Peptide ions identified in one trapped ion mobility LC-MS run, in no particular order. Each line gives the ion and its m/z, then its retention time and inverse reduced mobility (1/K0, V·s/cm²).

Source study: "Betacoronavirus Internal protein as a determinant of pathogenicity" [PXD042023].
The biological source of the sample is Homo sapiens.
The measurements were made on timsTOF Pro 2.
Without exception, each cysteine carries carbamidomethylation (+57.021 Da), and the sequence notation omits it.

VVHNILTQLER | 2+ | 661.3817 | 30.4 min | 0.976
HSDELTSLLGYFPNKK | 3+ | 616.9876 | 40.4 min | 0.942
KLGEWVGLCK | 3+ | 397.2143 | 28.4 min | 0.706
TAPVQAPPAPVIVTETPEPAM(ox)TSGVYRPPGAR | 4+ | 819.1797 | 39.3 min | 1.108
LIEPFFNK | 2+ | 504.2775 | 38.1 min | 0.853
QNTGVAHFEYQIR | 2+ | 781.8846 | 26.7 min | 1.047
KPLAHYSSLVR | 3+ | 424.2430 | 15.2 min | 0.800
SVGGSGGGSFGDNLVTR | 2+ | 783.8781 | 28.8 min | 1.023
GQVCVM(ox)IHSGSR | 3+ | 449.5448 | 13.8 min | 0.762
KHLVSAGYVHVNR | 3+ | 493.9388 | 12.7 min | 0.819
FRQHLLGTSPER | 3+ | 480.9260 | 15.6 min | 0.790
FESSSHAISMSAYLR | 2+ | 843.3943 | 32.3 min | 1.092
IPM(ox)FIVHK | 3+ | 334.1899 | 25.4 min | 0.690
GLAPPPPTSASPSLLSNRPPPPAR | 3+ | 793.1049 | 34.5 min | 1.040
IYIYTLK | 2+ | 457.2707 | 34.0 min | 0.823
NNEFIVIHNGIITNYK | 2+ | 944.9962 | 38.4 min | 1.188
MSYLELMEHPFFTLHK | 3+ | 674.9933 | 48.2 min | 0.930
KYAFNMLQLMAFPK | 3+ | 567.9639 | 48.4 min | 0.869
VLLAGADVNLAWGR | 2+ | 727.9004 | 45.0 min | 1.040
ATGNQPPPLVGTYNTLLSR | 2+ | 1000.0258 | 42.9 min | 1.185
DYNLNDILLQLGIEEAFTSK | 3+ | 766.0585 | 58.5 min | 0.918
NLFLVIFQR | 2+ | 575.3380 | 50.6 min | 0.908
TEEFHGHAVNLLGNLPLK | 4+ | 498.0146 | 38.7 min | 0.869
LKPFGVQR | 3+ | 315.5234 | 16.3 min | 0.706
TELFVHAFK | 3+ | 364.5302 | 29.7 min | 0.745
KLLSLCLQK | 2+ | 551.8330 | 27.7 min | 0.908
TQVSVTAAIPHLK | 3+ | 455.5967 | 32.8 min | 0.817
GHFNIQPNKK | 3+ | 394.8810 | 8.0 min | 0.717
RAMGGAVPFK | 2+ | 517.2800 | 17.4 min | 0.854
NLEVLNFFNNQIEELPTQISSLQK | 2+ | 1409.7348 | 55.4 min | 1.405
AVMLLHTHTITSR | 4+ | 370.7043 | 21.2 min | 0.769
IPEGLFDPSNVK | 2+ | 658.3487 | 38.6 min | 0.969
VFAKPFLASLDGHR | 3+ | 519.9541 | 32.1 min | 0.888
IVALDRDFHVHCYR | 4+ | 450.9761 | 25.9 min | 0.766
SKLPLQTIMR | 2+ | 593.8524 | 29.7 min | 0.934
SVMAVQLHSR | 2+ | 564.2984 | 18.1 min | 0.907
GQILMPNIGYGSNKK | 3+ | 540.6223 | 31.2 min | 0.875
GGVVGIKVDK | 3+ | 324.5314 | 16.9 min | 0.729
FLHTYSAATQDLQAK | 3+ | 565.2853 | 26.0 min | 0.892
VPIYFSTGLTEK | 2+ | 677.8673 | 39.0 min | 1.004
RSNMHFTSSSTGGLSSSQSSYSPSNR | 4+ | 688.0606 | 20.1 min | 0.873
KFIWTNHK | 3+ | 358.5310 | 11.7 min | 0.699
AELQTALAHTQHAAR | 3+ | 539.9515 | 16.8 min | 0.843
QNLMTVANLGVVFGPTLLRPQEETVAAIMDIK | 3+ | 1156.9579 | 56.6 min | 1.206
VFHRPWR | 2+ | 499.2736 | 11.8 min | 0.820
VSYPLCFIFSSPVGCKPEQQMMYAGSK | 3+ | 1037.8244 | 49.2 min | 1.091
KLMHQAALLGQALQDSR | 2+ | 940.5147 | 29.2 min | 1.142
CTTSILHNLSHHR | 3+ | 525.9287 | 14.4 min | 0.797
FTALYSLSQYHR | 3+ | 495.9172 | 33.3 min | 0.805
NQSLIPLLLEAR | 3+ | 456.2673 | 48.5 min | 0.790
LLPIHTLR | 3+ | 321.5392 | 25.5 min | 0.729
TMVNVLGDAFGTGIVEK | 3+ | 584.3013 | 47.1 min | 0.903
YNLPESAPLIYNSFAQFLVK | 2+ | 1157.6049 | 55.7 min | 1.304
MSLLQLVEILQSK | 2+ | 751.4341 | 55.9 min | 1.041
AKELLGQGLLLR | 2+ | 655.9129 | 36.3 min | 1.004
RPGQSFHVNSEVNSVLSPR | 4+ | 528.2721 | 28.2 min | 0.855
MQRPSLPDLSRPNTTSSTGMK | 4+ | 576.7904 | 28.1 min | 0.914
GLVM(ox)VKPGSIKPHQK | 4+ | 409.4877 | 14.4 min | 0.783
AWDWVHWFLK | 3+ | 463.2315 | 52.2 min | 0.805
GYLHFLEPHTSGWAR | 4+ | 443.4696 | 35.1 min | 0.818
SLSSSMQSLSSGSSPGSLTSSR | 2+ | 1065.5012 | 34.4 min | 1.198
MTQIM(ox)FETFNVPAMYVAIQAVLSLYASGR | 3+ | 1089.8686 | 58.5 min | 1.128
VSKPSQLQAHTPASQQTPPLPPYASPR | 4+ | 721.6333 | 29.2 min | 0.953
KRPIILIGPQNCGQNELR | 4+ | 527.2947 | 27.1 min | 0.876
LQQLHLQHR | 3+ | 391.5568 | 11.6 min | 0.727
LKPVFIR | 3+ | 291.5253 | 22.3 min | 0.678
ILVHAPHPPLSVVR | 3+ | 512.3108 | 29.5 min | 0.883
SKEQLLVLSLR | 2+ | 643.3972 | 36.3 min | 0.974
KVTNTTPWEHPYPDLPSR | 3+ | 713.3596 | 30.3 min | 1.013